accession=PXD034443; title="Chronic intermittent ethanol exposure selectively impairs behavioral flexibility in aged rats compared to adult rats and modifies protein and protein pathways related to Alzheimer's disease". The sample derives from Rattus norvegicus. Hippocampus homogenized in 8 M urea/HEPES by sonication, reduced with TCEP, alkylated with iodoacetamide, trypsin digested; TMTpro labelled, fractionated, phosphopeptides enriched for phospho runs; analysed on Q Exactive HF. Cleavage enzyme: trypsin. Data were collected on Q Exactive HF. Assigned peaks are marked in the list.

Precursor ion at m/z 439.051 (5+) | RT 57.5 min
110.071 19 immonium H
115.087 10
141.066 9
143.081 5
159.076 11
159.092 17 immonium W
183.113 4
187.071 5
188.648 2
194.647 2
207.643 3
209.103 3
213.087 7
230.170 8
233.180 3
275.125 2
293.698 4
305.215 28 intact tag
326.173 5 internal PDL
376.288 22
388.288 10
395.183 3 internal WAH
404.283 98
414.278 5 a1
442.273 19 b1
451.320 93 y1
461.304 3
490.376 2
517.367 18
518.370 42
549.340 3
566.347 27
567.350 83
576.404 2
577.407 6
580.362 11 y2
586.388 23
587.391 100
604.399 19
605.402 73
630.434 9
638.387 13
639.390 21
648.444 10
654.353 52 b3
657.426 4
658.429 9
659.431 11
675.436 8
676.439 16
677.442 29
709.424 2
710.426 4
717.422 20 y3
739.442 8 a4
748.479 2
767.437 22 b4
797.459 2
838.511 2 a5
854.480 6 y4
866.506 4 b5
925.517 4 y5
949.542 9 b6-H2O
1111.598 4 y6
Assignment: [TMTpro]-HPDLVTLWAHHEK[TMTpro]
Match probability: 0.99
Mods: a TMTpro tag on the N-terminus and a TMTpro tag on K13
Molecular formula: C89[13C]14H157N23[15N]4O25
Monoisotopic mass: 2190.2195 Da
Backbone bonds with an ion: 10 of 12
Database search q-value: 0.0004
From protein: Phospholipase D2 (Pld2, P70498)
Residues: 432-444
Precursor neutral mass: 2190.219 Da